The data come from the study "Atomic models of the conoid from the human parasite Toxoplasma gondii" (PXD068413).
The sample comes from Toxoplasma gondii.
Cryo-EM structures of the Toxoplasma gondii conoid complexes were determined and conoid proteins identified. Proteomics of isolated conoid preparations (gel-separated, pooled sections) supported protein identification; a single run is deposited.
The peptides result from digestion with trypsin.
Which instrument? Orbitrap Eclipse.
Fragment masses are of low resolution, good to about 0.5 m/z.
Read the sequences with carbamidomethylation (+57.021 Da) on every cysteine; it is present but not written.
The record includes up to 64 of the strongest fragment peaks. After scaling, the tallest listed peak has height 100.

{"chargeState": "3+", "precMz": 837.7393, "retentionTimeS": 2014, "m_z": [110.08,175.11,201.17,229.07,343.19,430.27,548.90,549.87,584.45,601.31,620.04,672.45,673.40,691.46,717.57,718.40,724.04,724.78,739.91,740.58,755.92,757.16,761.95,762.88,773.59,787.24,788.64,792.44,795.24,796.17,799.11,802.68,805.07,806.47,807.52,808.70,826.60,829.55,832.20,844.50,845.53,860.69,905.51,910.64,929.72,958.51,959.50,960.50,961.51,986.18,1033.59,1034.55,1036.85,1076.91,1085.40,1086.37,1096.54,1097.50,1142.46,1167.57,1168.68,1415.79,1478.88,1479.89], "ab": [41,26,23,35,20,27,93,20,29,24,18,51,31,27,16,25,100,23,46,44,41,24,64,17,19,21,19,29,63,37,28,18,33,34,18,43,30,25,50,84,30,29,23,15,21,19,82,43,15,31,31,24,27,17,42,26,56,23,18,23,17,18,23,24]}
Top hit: VENPTNHIQPTLAHN[Deamidated]GDAGNPASR
How sure: 0.98
Lower-ranked matches: none
Elemental formula: C104H163N35O38; Calculated monoisotopic mass: 2510.1898 Da; Backbone bonds with an ion: 17 of 23; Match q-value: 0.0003; Source protein: Uncharacterized protein (TGME49_225690, S8G5U5); Neutral mass: 2510.196 Da; Order not shown by the fragments: P10-L12, G16-D17, G19-N20, P21-S23
Peak labels:
y1 +R: 175.11
y4 +PAS: 430.27
y6 +GN: 601.31
y7 +A: 672.45
y9 +GD: 844.50
y10 +N[Deamidated]: 959.50
y11 +H: 1096.54
y11(2+): 548.90
y12 +A: 1167.57
y12(2+): 584.45
y15 +PTL: 1478.88
y15(2+): 739.91
y17(2+) +IQ: 860.69
y18(3+) +H: 620.04
y19(2+) +N: 986.18
y20(2+) +T: 1036.85
y21(2+) +P: 1085.40
y21(3+): 724.04
y22(2+) +N: 1142.46
y22(3+): 761.95
y23(3+) +E: 805.07
b2 +VE: 229.07
b3 +N: 343.19
b7: 792.44
b8 +I: 905.51
b9 +Q: 1033.59
b13: 1415.79
a2: 201.17
y14(2+) or y20(3+): 691.46
precursor-H2O(3+): 832.20
Imm-H: 110.08
y9 M+1: 845.53
y10 M+1: 960.50
b9 M+1: 1034.55
y11 M+1: 1097.50
y12 M+1: 1168.68
y15 M+1: 1479.89